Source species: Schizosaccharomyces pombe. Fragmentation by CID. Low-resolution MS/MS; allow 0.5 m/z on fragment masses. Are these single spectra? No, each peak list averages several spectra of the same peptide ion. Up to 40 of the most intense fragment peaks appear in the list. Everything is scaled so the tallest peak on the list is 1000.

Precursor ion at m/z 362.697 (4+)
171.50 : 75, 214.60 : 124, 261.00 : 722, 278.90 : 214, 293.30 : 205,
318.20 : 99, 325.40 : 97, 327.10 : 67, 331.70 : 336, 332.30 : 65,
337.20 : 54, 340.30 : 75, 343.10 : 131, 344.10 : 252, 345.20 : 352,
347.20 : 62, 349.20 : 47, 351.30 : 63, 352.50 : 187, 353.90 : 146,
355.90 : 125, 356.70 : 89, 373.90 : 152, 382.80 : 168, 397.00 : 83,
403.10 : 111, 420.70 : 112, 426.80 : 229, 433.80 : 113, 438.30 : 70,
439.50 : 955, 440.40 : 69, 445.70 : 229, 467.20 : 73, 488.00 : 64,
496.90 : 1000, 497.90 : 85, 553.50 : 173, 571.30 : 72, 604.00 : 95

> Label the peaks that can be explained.
| m/z | ion |
|---|---|
| 318.20 | y(5)²⁺ |
| 382.80 | y(6)²⁺ |
| 439.50 | y(7)²⁺ |
| 293.30 | y(7)³⁺ |
| 496.90 | y(8)²⁺ |
| 331.70 | y(8)³⁺ |
| 553.50 | y(9)²⁺ |
| 604.00 | y(10)²⁺ |
| 403.10 | y(10)³⁺ |
| 426.80 | y(11)³⁺ |
| 445.70 | y(12)³⁺ |
| 343.10 | b(4) |
| 571.30 | b(6) |
| 438.30 | b(5)-H2O |

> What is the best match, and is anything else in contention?
LGATIDIEHSHVR - firm, 99%

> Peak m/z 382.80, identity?
m/z 382.80 is assigned as y(6)²⁺, that is, the last 6 residues (EHSHVR), charge 2+.

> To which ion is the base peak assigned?
Assignment for m/z 496.90: y(8)²⁺, i.e. the last 8 residues (DIEHSHVR), charge 2+.